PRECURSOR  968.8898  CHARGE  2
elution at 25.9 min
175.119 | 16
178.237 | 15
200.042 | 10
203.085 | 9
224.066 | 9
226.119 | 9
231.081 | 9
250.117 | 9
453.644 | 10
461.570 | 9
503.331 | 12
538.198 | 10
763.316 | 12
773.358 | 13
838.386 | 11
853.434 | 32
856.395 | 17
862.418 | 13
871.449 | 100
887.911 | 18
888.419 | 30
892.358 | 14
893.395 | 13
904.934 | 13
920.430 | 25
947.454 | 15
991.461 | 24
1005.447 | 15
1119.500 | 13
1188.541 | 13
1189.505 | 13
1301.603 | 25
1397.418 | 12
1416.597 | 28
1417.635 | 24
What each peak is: y1 (175.12), y6 (763.32), y7 (892.36), y8 (1005.45), y9 (1119.50), b4 (538.20), y11-H3PO4 (1301.60), y12-H3PO4 (1416.60), b2-CH4SO (231.08)
Assignment: M[+15.9949]M[+15.9949]KDIS[+79.9663]NLEENDETR
Conf.: near certain, 99%
Elemental formula: C72H122N21O35PS2 | Bonds covered: 6 of 14 | Organism: Mus musculus | Neutral mass: 1935.765 Da

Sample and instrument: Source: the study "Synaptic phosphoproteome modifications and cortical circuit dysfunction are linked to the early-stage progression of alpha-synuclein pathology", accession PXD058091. Sample species: Mus musculus. Sample conditions: strain: C57; material: sensorimotor cortex homogenate; treatment: monomeric alpha-synuclein (control); time: 3 months post-injection; extract: phosphopeptide enrichment (PolyMAC). Cleaved with trypsin. Instrument = Orbitrap Fusion Lumos; fragmentation = HCD.